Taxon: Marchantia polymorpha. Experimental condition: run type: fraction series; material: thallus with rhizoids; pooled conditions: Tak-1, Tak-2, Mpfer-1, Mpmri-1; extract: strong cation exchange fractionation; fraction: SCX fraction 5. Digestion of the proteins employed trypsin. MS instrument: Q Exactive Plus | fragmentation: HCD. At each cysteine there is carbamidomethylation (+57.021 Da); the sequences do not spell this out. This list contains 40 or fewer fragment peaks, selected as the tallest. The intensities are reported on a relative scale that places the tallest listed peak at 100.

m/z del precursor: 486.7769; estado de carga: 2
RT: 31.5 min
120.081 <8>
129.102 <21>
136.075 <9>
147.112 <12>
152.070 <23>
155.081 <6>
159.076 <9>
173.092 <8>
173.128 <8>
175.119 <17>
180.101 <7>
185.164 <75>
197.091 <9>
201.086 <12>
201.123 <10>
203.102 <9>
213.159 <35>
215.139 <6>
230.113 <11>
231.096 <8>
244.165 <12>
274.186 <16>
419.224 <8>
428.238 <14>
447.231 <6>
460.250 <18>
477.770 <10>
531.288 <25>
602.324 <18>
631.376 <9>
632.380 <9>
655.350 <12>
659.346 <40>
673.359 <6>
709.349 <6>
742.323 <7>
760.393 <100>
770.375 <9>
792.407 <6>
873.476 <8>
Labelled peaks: 175.12: y1 +R | 274.19: y2 +V | 460.25: y4 +GE | 531.29: y5 +A | 602.32: y6 +A | 659.35: y7 +G | 760.39: y8 +T | 873.48: y9 +L | 213.16: b2 +VL | 428.24: y9-H2O 2+ | 185.16: a2 | 477.77: prec-H2O 2+ | 159.08: internal-TG | 215.14: internal-LT | 230.11: internal-TGA
Candidate sequences:
1. VLTGAAGEVR (almost certain)
Elemental formula: C41H73N13O14
Theoretical neutral mass: 971.5400 Da
Intensity explained: 63%
Backbone bonds with an ion: 8 of 9
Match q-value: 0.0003
Measured neutral mass: 971.539 Da